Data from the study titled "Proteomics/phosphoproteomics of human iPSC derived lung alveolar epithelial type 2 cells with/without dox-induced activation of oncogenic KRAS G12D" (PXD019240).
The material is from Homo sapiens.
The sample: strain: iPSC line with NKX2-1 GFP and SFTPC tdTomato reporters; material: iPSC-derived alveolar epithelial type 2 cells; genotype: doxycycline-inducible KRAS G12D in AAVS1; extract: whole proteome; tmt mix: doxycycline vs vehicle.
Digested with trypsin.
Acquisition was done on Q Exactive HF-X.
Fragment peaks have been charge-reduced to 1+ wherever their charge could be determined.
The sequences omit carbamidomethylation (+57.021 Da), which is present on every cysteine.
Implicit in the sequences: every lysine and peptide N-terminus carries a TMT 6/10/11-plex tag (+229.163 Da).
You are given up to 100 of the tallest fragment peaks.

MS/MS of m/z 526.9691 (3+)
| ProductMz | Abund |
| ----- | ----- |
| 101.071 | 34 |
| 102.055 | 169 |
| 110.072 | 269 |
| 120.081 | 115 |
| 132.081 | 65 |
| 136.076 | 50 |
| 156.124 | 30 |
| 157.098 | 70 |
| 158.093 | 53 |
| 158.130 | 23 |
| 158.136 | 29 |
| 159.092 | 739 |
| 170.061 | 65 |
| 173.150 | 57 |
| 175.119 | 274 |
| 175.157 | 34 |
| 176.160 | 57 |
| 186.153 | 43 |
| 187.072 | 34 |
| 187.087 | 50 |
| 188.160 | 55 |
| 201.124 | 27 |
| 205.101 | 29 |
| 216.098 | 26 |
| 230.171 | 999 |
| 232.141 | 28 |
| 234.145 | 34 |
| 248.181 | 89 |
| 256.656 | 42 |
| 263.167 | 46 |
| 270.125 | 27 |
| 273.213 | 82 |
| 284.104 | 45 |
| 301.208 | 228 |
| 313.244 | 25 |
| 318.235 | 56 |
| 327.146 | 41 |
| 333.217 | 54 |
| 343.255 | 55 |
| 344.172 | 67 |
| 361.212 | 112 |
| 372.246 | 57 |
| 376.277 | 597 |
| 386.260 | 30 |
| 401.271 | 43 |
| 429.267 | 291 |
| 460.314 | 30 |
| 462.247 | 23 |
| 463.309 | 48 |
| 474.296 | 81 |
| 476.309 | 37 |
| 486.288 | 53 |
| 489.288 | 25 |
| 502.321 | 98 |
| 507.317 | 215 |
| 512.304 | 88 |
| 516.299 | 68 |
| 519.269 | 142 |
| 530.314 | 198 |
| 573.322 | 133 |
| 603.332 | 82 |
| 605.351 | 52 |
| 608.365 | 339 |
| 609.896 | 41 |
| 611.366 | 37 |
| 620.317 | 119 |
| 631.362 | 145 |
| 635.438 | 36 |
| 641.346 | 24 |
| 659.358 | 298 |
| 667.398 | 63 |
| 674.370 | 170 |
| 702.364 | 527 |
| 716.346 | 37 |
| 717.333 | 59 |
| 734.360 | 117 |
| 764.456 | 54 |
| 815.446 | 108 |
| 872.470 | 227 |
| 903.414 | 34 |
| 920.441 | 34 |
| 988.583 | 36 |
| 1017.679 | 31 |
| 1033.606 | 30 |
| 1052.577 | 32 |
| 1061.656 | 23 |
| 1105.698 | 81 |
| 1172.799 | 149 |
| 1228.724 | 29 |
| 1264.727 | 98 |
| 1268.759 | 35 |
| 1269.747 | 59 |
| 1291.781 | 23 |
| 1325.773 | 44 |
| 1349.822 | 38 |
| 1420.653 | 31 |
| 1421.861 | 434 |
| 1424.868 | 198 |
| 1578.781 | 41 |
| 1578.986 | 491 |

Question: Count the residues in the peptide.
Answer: It contains 12 residues.

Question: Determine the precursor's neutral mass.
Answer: Result 1577.885 Da; calc: (m/z − 1.00728) × 3.

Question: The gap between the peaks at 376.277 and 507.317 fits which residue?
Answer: Observed difference: 131.040. Matching residue: methionine (M). Residue mass: 131.040.

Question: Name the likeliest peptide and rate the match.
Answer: AAGSGELGVTMK, 0.99

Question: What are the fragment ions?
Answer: Imm-E = 102.06, int. AGS = 216.10, cleaved tag = 230.17, a1 = 273.21, b1 = 301.21, b2 = 372.25, y1 = 376.28, a3 = 401.27, b3 = 429.27, y2 = 507.32, b4 = 516.30, b5 = 573.32, y3 = 608.37, a6 = 674.37, b6 = 702.36, y5 = 764.46, b7 = 815.45, b8 = 872.47